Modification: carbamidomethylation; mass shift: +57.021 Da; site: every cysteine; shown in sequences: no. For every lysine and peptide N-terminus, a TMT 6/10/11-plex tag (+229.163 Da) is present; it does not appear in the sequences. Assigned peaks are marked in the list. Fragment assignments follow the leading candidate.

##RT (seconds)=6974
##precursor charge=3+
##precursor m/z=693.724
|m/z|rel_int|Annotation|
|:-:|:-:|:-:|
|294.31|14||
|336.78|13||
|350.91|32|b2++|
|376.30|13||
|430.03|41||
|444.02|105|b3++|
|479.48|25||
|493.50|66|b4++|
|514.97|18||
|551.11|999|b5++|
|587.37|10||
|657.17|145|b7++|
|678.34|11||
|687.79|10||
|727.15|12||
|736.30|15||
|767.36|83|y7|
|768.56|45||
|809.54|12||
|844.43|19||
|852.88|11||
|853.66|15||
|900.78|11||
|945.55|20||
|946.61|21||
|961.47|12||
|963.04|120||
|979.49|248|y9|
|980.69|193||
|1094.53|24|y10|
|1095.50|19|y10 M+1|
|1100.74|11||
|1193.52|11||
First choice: KLWVDPDASFSLSR [99%]
Elemental formula: C90[13C]8H153N21[15N]2O26 | Explained intensity: 72% | Protein: Highly reducing polyketide synthase sdnO (PAPYR_8743, A0ABQ8UFG9) | Position in protein: 1188-1201 | Protein's organism: Paratrimastix pyriformis | Measured neutral mass: 2078.150 Da | Order taken from the database: K1-L2, P6-D7, A8-R14

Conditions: The sample was sourced from Paratrimastix pyriformis. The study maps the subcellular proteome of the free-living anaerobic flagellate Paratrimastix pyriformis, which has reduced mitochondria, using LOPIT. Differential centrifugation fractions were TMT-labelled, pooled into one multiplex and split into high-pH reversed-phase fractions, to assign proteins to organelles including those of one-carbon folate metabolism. Experimental condition: material: cells; tmt channels: differential centrifugation subcellular fractions (LOPIT). Proteins were digested with trypsin. Mass spectrometer: Orbitrap Fusion. Fragmentation method: CID. The fragment scans are low resolution (about ±0.5 m/z).